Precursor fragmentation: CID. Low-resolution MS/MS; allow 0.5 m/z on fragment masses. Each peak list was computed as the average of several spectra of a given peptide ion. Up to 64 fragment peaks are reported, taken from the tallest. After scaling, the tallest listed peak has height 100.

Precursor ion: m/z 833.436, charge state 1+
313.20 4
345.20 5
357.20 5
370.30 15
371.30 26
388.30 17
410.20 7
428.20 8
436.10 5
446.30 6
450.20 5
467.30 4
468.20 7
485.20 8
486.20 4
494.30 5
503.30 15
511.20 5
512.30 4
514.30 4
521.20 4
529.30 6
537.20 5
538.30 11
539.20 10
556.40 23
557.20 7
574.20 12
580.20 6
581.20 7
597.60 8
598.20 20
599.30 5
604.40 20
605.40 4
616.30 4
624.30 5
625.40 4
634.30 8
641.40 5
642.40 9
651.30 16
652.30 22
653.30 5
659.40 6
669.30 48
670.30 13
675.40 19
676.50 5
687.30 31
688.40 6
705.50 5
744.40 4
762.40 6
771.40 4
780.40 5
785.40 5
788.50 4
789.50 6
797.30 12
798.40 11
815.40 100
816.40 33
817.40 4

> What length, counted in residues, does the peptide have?
It has 8 residues.

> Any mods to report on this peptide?
None.

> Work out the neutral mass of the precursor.
832.429 Da, obtained as 1 × (m/z − 1.00728).

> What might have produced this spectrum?
ASATDQLK (confident, 99%)

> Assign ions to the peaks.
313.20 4 ?
345.20 5 ?
357.20 5 ?
370.30 15 y3-H2O
371.30 26 y3-NH3
388.30 17 y3
410.20 7 ?
428.20 8 ?
436.10 5 ?
446.30 6 ?
450.20 5 ?
467.30 4 ?
468.20 7 ?
485.20 8 y4-H2O
486.20 4 ?
494.30 5 ?
503.30 15 y4
511.20 5 ?
512.30 4 ?
514.30 4 ?
521.20 4 ?
529.30 6 ?
537.20 5 ?
538.30 11 ?
539.20 10 ?
556.40 23 ?
557.20 7 ?
574.20 12 b6
580.20 6 ?
581.20 7 ?
597.60 8 ?
598.20 20 ?
599.30 5 ?
604.40 20 y5
605.40 4 y5 isotope
616.30 4 ?
624.30 5 ?
625.40 4 ?
634.30 8 ?
641.40 5 ?
642.40 9 ?
651.30 16 ?
652.30 22 ?
653.30 5 ?
659.40 6 ?
669.30 48 b7-H2O
670.30 13 b7-H2O isotope
675.40 19 y6
676.50 5 y6 isotope
687.30 31 b7
688.40 6 b7 isotope
705.50 5 ?
744.40 4 ?
762.40 6 ?
771.40 4 ?
780.40 5 ?
785.40 5 ?
788.50 4 ?
789.50 6 ?
797.30 12 ?
798.40 11 ?
815.40 100 parent-H2O
816.40 33 ?
817.40 4 ?